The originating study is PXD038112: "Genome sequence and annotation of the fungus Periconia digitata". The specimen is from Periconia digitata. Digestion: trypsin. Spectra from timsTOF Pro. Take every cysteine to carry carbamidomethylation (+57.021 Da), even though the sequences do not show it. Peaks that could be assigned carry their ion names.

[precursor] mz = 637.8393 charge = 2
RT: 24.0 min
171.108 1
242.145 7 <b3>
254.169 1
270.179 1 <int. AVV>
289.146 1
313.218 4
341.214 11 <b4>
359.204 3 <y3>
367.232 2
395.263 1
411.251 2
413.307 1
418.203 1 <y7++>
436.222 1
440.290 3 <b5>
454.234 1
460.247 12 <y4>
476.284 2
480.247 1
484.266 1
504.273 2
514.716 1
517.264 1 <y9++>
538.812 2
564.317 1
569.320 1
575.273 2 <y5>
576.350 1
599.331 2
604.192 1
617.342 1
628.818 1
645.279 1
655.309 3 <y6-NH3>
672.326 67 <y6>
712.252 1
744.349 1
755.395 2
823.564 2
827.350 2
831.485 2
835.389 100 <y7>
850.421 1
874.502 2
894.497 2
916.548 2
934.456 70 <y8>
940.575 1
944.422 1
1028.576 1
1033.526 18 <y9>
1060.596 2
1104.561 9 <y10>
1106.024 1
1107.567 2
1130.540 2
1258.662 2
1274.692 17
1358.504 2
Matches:
1) GIAVVYPDTSPR | very high
PTMs: none; Calculated monoisotopic mass: 1273.6667 Da; Error: -2.0 ppm; Intensity explained: 79%; Bond coverage: 8 of 11; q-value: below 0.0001; Protein match: S-formylglutathione hydrolase (PDIGIT_LOCUS8975, A0A9W4XWE6); Protein's organism: Periconia digitata